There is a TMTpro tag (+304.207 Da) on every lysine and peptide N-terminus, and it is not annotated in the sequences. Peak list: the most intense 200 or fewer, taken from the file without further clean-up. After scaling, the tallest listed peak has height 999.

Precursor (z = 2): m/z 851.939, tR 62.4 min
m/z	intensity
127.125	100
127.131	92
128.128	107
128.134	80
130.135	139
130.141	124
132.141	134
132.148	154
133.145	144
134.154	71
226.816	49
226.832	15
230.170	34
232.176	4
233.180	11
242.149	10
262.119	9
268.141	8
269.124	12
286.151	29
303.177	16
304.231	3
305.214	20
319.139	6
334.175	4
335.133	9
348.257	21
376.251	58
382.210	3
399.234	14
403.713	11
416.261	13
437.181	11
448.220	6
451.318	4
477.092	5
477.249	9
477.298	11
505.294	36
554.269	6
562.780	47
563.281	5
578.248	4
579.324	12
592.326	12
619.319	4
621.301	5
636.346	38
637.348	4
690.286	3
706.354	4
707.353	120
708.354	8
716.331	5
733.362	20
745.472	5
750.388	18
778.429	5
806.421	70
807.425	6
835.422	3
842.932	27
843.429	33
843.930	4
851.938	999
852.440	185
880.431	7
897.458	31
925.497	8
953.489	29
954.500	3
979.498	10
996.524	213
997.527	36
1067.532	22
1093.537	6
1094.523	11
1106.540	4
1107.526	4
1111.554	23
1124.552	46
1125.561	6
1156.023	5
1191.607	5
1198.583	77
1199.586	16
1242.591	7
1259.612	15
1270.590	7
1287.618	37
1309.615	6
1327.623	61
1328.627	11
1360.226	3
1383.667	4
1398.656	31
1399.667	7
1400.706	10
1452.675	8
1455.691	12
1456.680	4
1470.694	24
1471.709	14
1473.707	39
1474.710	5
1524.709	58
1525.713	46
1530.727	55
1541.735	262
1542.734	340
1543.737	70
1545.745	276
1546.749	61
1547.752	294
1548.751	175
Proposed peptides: {"AESDVFNGYIQR": 0.99}
Modified residues: only the fixed ones; Monoisotopic mass: 1701.8647 Da; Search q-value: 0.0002; Taxon: Bdellovibrio bacteriovorus; Observed mass: 1701.863 Da; Order not fixed by the main ion series: Q11-R12
Peaks accounted for:
y2	303.177
y3	416.261
y4	579.324
y5	636.346
y6	750.388
y7	897.458
y8	996.524
y9	1111.554
y10	1198.583
y11	1327.623
b1	376.251
b2	505.294
b3	592.326
b4	707.353
b5	806.421
b6	953.489
b7	1067.532
b8	1124.552
b9	1287.618
b10	1400.706
y2-NH3	286.151
y3-NH3	399.234
y5-NH3	619.319
y6-NH3	733.362
y7-NH3	880.431
y8-NH3	979.498
y9-H2O	1093.537
y9-NH3	1094.523
y11-H2O	1309.615
b8-H2O	1106.540
b8-NH3	1107.526
b9-NH3	1270.590
b10-NH3	1383.667
a1	348.257
a2	477.298
a5	778.429
a6	925.497
parent-H2O++	842.932
parent-NH3++	843.429
parent++	851.938
FNG internal	319.139
GYI internal	334.175
NGY internal	335.133
NGYI internal	448.220
tag ion	305.214
reporter ion	127.125
reporter ion	127.131
reporter ion	128.128
reporter ion	128.134
reporter ion	130.135
reporter ion	130.141
reporter ion	132.141
reporter ion	132.148
reporter ion	133.145
reporter ion	134.154
y5 iso1	637.348
b4 iso1	708.354
b5 iso1	807.425
parent-NH3++ iso1	843.930
parent++ iso1	852.440
b6 iso1	954.500
y8 iso1	997.527
b8 iso1	1125.561
y10 iso1	1199.586
y11 iso1	1328.627

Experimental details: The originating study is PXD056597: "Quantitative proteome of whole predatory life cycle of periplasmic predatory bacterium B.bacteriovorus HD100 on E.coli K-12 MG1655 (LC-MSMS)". The sample under study is from Bdellovibrio bacteriovorus HD100. Conditions of this sample: strain: HD100 and K-12 MG1655; material: cell pellet; genotype: wild type; medium: Ca/HEPES buffer. Proteolysis: trypsin. Spectrometer: Orbitrap Fusion Lumos.